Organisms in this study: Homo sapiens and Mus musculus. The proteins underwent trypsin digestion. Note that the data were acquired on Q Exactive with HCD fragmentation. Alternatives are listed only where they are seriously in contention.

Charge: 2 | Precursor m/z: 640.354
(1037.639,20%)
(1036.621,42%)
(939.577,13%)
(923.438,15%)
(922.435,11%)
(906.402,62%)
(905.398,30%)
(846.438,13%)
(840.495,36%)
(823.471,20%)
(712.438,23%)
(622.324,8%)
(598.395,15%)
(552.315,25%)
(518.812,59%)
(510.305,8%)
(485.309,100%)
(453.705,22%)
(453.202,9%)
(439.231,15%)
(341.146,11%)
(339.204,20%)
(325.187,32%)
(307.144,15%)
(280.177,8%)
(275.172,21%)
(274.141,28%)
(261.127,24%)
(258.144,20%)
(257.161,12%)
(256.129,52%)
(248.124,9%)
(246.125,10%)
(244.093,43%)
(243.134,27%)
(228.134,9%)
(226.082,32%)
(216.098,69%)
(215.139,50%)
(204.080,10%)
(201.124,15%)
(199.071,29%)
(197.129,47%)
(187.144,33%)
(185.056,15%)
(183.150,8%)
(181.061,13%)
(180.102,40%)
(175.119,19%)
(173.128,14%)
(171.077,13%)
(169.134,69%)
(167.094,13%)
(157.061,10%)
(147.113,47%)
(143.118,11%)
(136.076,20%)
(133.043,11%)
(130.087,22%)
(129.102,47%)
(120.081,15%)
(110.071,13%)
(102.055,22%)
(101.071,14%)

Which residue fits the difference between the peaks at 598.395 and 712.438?
The separation is 114.043, consistent with asparagine (N) at residue mass 114.043.

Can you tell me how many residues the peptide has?
It has 11 residues.

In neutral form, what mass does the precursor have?
1278.693 Da, calculated as (m/z − 1.00728) × 2.

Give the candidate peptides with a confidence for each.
{"NEPVQNLPIQK": 0.99}

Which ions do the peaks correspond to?
101.071 Imm-Q; 102.055 Imm-E; 129.102 y1-H2O+; 130.087 y1-NH3+; 147.113 y1+; 216.098 a2+; 226.082 b2-H2O+; 244.093 b2+; 257.161 y2-H2O+; 258.144 y2-NH3+; 275.172 y2+; 325.187 internal PVQ; 339.204 internal PIQ; 341.146 b3+; 439.231 internal PVQN; 485.309 y4+; 518.812 y9++; 552.315 internal PVQNL; 598.395 y5+; 712.438 y6+; 823.471 y7-NH3+; 840.495 y7+; 1036.621 y9+

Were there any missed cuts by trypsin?
None present.

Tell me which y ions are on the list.
y1, y2, y4, y5, y6, y7 and y9.